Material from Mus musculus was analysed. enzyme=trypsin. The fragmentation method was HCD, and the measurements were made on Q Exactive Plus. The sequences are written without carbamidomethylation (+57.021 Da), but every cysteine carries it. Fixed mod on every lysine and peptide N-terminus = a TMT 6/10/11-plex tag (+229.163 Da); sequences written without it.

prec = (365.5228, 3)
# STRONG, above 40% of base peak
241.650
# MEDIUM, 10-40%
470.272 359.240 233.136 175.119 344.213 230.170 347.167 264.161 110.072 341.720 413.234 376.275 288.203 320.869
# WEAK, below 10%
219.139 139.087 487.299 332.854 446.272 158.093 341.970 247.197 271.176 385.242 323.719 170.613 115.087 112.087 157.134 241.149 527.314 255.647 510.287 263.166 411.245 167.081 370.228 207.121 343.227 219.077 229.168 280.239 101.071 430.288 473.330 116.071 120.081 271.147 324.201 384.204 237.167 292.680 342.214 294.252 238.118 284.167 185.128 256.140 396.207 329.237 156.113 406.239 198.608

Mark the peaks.
- y1 +R, 175.12
- y2 +L, 288.20
- y3 +A, 359.24
- y4 +Q, 487.30
- y5 2+ +P, 292.68
- b1 +N, 344.21
- y1-NH3, 158.09
- y2-NH3, 271.18
- y3-NH3, 342.21
- y4-NH3, 470.27
- y5-NH3 2+, 284.17
- b2-H3PO4, 413.23
- b3-H3PO4, 510.29
- imm Q, 101.07
- imm R-NH3, 112.09
- whole tag, 230.17

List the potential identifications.
NS(ph)PQALR [secure, 99%]

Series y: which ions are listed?
y1, y2, y3, y4 and y5.